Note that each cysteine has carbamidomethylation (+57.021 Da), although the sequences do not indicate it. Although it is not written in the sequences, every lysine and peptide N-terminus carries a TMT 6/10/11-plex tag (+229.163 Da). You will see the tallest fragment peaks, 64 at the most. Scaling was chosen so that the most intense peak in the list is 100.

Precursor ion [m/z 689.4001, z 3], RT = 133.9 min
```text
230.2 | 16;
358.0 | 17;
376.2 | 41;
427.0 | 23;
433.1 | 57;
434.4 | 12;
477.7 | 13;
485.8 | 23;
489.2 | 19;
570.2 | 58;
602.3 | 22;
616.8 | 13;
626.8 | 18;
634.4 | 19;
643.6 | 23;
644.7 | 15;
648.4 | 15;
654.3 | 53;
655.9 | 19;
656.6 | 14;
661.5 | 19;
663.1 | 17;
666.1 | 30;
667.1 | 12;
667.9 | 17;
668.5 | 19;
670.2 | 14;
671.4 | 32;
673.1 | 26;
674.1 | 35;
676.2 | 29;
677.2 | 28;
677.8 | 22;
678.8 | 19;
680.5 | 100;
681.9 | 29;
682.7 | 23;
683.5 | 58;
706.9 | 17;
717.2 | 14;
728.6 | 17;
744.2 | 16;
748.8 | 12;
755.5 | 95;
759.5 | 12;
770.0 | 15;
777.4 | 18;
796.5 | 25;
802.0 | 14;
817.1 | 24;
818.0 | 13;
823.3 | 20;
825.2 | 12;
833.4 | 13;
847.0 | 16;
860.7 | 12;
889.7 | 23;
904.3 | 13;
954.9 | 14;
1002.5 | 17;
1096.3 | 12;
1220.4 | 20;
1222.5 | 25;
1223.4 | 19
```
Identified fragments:
y1	376.2
y2	433.1
y3	570.2
y5	796.5
y10++	656.6
y13++	777.4
b6	755.5
b13++	748.8
Top candidate: VQGAGLPMESAILHGK
Probability correct: 99%
Matched intensity: 21%
Cleavages seen: 6 of 15
Protein match: Transforming growth factor-beta receptor-associated protein 1 (Tgfbrap1, Q3UR70)
Measured neutral mass: 2065.178 Da

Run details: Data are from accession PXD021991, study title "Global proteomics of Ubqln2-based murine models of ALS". Organisms in this study: Homo sapiens and Mus musculus. Sample conditions: material: hippocampus; tmt channels: Ubqln2 knockout and wild type littermates mixed; method: TMT10-plex SPS-MS3, Orbitrap Fusion; fraction: 12. Proteolysis: trypsin. Fragmentation type: CID. Low-resolution MS/MS; allow 0.5 m/z on fragment masses.